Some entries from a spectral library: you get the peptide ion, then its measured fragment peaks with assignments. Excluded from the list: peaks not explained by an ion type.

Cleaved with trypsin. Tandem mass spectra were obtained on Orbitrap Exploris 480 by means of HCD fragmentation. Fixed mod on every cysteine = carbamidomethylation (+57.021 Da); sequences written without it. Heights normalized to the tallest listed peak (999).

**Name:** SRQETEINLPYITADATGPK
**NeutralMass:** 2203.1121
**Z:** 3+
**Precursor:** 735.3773
m/z	INTENSITY	Annotation
129.101	824	y1-18
136.075	995	immonium Y
147.112	407	y1
228.133	233	y5-18^2
244.164	167	y2
284.159	999	y3-17
402.241	384	y4
588.303	395	y6
731.322	445	b6
760.376	476	y8
844.414	203	b7
873.465	393	y9
958.450	694	b8
1036.528	228	y10
1043.542	341	a9
1071.543	358	b9
1133.575	705	y11
Assignment confidence: 99%

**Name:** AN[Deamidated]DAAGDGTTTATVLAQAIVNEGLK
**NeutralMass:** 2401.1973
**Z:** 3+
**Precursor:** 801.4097
m/z	INTENSITY	Annotation
129.101	499	y1-18
130.085	176	y1-17
147.112	432	y1
157.132	204	internal-LA-28
173.127	144	internal-TV-28
185.127	332	internal-LA
185.162	184	internal-VL-28
200.102	384	internal-AQ
201.122	300	internal-TV
213.159	155	internal-VL
244.091	139	internal-NE
271.138	166	internal-AQA
301.112	189	internal-NEG
302.095	225	b3
313.185	154	internal-LAQ
317.217	308	y3
373.128	205	b4
444.168	168	b5
446.259	172	y4
477.265	158	y9-18^2
560.302	913	y5
659.368	763	y6
772.452	958	y7
843.490	999	y8
875.340	143	b10
954.523	364	y9-17
958.360	208	b11-18
971.548	681	y9
976.387	154	b11
1025.549	177	y10-17
1029.416	178	b12-18
1042.581	877	y10
1047.427	161	b12
1130.450	905	b13-18
1148.456	316	b13
1155.663	395	y11
1229.523	261	b14-18
1247.526	226	b14
Assignment confidence: 95%